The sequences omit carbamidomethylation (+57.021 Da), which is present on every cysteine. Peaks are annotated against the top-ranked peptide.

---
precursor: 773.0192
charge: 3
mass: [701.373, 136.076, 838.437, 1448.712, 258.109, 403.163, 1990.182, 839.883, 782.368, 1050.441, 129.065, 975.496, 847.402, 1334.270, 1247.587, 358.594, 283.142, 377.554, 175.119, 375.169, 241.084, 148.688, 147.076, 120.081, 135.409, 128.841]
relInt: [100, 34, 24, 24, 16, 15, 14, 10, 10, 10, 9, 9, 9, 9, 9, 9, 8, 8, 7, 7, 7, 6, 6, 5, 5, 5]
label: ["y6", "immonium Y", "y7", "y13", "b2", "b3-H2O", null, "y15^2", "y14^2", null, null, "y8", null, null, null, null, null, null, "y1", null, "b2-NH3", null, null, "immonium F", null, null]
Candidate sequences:
#1 EQYFADDGPVGYHHPPNFAR, highly likely
Mods: none
Explained intensity: 70%
Bond coverage: 8 of 19
Protein: BAG domain-containing protein Samui isoform X1 (LOC113494748, A0A7E5VL35)
Residues: 257-276
Precursor neutral mass: 2316.036 Da
Order not fixed by the main ion series: E1-Q2, Y3-A5, G8-Y12, P15-A19

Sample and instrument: Organisms in this study: Spodoptera frugiperda and Trichoplusia ni. Conditions of this sample: strain: High Five; material: cells; extract: tryptic peptides, high pH reversed-phase prefractionated; method: MaxQuant Andromeda peak list, HCD FTMS. Digested with trypsin. Fragment peaks have been charge-reduced to 1+ wherever their charge could be determined.